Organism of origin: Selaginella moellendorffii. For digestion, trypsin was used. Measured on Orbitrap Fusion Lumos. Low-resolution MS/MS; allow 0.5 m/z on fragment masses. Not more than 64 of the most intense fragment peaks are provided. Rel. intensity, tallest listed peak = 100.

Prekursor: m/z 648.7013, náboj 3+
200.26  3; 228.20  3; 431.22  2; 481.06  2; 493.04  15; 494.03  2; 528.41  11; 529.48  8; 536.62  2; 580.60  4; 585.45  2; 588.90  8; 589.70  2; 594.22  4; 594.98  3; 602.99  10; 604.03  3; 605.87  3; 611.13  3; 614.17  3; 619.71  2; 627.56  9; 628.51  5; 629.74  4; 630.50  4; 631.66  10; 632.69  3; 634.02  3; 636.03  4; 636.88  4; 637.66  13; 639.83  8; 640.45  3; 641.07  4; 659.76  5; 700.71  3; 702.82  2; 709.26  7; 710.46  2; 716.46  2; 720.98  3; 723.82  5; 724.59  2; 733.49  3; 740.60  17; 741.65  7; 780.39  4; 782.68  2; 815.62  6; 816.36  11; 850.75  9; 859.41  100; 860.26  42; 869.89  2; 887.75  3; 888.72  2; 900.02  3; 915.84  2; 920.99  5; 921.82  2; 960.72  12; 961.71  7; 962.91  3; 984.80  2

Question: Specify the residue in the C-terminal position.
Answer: K (lysine).

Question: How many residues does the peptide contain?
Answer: The peptide is 17 residues long.

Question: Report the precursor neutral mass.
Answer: In daltons, 1943.082, from (m/z − 1.00728) × 3.

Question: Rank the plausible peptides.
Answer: NLSALHPLNPFLVPHFK (confidence 99%)

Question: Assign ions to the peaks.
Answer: a2 = 200.26 | b2 = 228.20 | b9 2+ = 481.06 | y8 2+ = 493.04 | y4 = 528.41 | b11 2+ = 602.99 | y5 = 627.56 | b13 2+ = 709.26 | b7 = 733.49 | y6 = 740.60 | y6 iso1 = 741.65 | y14 2+ = 815.62 | y15 2+ = 859.41 | y7 = 887.75 | y16 2+ = 915.84 | b9 = 960.72 | b9 iso1 = 961.71 | y8 = 984.80